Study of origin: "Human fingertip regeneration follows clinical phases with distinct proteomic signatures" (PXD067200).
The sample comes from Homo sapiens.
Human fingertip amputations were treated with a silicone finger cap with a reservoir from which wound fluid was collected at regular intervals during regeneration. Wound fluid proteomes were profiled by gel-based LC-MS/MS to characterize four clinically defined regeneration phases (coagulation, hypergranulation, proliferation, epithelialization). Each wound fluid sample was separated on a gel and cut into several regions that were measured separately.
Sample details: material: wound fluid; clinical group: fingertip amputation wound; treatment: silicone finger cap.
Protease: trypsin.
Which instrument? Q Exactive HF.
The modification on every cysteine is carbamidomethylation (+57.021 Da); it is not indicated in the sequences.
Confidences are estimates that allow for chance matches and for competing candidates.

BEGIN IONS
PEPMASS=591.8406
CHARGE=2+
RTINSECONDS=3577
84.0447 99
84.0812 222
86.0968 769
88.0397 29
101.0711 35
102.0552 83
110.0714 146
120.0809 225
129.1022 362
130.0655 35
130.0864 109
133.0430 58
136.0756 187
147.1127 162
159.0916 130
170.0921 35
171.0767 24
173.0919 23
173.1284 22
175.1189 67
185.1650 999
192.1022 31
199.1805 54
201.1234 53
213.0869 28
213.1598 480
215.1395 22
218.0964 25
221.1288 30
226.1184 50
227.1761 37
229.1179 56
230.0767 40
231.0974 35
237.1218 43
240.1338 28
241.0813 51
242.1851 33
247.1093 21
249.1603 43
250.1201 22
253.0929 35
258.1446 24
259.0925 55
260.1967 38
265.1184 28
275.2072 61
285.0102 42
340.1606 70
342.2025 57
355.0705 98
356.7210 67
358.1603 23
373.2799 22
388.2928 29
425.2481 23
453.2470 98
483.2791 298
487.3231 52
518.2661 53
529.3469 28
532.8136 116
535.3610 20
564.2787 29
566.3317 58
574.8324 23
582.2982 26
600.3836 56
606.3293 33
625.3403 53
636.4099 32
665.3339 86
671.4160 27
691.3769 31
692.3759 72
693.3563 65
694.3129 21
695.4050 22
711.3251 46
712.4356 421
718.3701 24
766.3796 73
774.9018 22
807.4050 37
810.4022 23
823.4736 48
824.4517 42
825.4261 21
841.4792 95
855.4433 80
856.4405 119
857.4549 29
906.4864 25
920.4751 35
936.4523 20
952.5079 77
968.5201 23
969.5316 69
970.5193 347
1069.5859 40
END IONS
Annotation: y1 +K 147.1127, y2 +I 260.1967, y3 +L 373.2799, y4 +N 487.3231, y6 +PQ 712.4356, y6^2 356.7210, y7 +E 841.4792, y8 +E 970.5193, y9 +V 1069.5859, b2 +LV 213.1598, b3 +E 342.2025, b7 810.4022, y1-18 129.1022, y1-17 130.0864, y2-18 242.1851, y6-17 695.4050, y7-18 823.4736, y7-17 824.4517, y8-18 952.5079, a2 185.1650, internal LI-28 199.1805, internal VE-28 201.1234, internal PQ 226.1184, internal LI 227.1761, internal VE 229.1179, internal EE-28 231.0974, internal EE-18 241.0813, internal EE 259.0925, internal PQN 340.1606, internal VEE 358.1603, internal PQNL 453.2470, internal PQNLI 566.3317, immonium E-18 84.0447, immonium K-17 84.0812, immonium L/I 86.0968, immonium Q 101.0711, immonium E 102.0552
Matches:
- LVEEPQNLIK, 99%
Modifications: none; Theoretical neutral mass: 1181.6656 Da; Mass error: +0.9 ppm; Bonds covered: 8 of 9; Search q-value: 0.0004; Source protein: Albumin (ALB, P02768); Location: 404-413; Organism: Homo sapiens; Measured neutral mass: 1181.667 Da; Stretches of unproven order: P5-Q6